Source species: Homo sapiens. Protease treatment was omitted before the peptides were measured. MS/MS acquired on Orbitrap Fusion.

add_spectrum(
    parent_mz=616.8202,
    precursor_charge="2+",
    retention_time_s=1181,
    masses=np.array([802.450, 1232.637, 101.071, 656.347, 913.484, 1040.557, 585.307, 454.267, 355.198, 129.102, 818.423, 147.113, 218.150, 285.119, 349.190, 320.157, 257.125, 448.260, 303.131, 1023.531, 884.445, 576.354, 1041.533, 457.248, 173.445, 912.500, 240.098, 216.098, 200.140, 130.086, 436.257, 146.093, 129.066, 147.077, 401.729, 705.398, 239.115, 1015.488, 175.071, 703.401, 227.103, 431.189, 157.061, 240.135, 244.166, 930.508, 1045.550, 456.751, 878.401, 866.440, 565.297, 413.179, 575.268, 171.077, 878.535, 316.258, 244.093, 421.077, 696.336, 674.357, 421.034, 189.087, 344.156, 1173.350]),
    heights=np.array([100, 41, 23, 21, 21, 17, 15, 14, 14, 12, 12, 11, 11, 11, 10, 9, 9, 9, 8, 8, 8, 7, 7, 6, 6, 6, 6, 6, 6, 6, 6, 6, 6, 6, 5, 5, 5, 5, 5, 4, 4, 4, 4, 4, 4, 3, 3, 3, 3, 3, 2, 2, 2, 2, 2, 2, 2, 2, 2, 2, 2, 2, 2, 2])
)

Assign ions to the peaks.
- 802.450: y7
- 1232.637: precursor
- 101.071: immonium Q
- 656.347: internal PEKVMA
- 913.484: y8-NH3
- 1040.557: y9-H2O
- 585.307: internal PEKVM
- 454.267: internal PEKV
- 355.198: internal PEK
- 129.102: y1-H2O
- 147.113: y1
- 218.150: y2
- 285.119: b3-H2O
- 349.190: y3
- 257.125: internal QQ
- 448.260: y4
- 303.131: b3
- 884.445: b8
- 576.354: y5
- 1041.533: y9-NH3
- 457.248: y8-NH3++
- 912.500: y8-H2O
- 216.098: internal SQ
- 200.140: y2-H2O
- 130.086: y1-NH3
- 147.077: a2
- 401.729: y7++
- 705.398: y6
- 1015.488: b9
- 175.071: b2
- 227.103: internal PE
- 431.189: b4
- 157.061: b2-H2O
- 930.508: y8
- 456.751: y8-H2O++
- 866.440: b8-H2O
- 413.179: b4-H2O
- 344.156: internal SQQ

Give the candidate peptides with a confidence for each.
SSQQPEKVMAK
Match probability: 99%
Could also be: -

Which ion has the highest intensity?
The signal at m/z 802.450 corresponds to y7, namely the last 7 residues (PEKVMAK), charge 1+.

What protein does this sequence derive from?
NGFI-A-binding protein 1 (NAB1, Q13506), residues 363 to 373.

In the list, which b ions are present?
b2, b3, b4, b8 and b9.